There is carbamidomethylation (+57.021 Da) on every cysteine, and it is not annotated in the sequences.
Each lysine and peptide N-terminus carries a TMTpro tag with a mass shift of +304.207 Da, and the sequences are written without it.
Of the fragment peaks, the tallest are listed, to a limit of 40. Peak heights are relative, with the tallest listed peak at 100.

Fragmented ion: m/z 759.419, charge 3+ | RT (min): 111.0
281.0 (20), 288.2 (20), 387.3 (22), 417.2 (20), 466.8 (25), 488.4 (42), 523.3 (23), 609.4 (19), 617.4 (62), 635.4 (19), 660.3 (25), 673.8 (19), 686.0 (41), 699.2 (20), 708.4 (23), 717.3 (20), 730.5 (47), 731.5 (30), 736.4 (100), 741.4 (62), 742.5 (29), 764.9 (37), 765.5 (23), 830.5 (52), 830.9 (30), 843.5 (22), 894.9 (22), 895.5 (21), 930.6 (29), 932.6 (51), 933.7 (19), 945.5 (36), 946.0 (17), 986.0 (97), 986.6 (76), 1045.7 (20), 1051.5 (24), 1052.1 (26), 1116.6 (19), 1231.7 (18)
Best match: SGTWPVLDGESLLETVLR (almost certain, 99%)
Elemental formula: C96[13C]7H167N23[15N]2O32 | Bonds covered: 13 of 17 | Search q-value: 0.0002 | Protein: Phenylacetate-CoA oxygenase/reductase, PaaK subunit (KY5_4108c, A0A291QC90) | Protein's organism: Streptomyces formicae | Observed mass: 2275.235 Da | Order not fixed by the main ion series: S1-W4, P5-V6
Peak annotations: {"288.2": "y_2", "387.3": "y_3", "466.8": "b_6²⁺", "488.4": "y_4", "523.3": "b_7²⁺", "609.4": "b_9²⁺", "617.4": "y_5", "673.8": "b_10²⁺", "708.4": "b_11-H2O²⁺ or a_4", "717.3": "b_11²⁺", "730.5": "y_6", "736.4": "b_4", "764.9": "b_12-H2O²⁺", "830.5": "b_13²⁺", "843.5": "y_7", "894.9": "b_14²⁺", "930.6": "y_8", "932.6": "b_6", "933.7": "b_6 isotope", "945.5": "b_15²⁺", "986.0": "b_16-H2O²⁺", "1045.7": "b_7", "1051.5": "b_17²⁺", "1116.6": "y_10", "1231.7": "y_11"}

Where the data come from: This sample is of Streptomyces formicae origin. Conditions of this sample: material: whole-cell biomass; medium: SFM agar; time: 5 days growth. Digestion enzyme: trypsin. Which instrument and fragmentation? Orbitrap Eclipse and CID. Expect fragment mass errors of up to 0.5 m/z.